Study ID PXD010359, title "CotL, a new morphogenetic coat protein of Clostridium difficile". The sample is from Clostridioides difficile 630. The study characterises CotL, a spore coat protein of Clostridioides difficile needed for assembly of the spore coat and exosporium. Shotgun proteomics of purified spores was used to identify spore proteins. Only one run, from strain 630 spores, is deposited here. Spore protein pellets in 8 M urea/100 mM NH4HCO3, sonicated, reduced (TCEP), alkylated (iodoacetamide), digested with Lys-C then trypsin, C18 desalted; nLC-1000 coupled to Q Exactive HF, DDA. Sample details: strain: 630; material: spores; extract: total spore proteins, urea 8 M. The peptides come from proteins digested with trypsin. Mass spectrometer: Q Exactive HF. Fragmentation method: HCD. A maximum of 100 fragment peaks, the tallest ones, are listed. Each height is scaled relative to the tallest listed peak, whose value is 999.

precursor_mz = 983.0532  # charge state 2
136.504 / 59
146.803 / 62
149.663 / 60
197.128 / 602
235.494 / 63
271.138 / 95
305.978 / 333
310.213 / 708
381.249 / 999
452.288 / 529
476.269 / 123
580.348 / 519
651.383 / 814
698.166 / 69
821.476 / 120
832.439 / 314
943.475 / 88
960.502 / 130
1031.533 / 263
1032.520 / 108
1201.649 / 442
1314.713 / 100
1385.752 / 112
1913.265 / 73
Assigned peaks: 476.269 = y4, 832.439 = y8, 960.502 = y9 +Q, 1031.533 = y10 +A, 1201.649 = y12 +GL, 1314.713 = y13 +L, 1385.752 = y14 +A, 197.128 = b2 +[Delta:H(2)C(2)]-IG, 310.213 = b3 +I, 381.249 = b4 +A, 452.288 = b5 +A, 580.348 = b6 +Q, 651.383 = b7 +A, 821.476 = b9 +LG, 943.475 = y9-NH3, 271.138 = int(AAQ)
Hits: {"[Delta:H(2)C(2)]-IGIAAQALGLAQGALDETVK": 0.90}
Modified residues: an acetaldehyde adduct on the N-terminus
Calculated monoisotopic mass: 1964.0942 Da
Intensity explained: 88%
Bond coverage: 12 of 19
Source protein: Butyryl-CoA dehydrogenase (bcd2, Q18AQ1)
Position in protein: 243-262
Species: Clostridioides difficile
Precursor neutral mass: 1964.092 Da
Order not fixed by the main ion series: I1-G2, G13-D16, E17-K20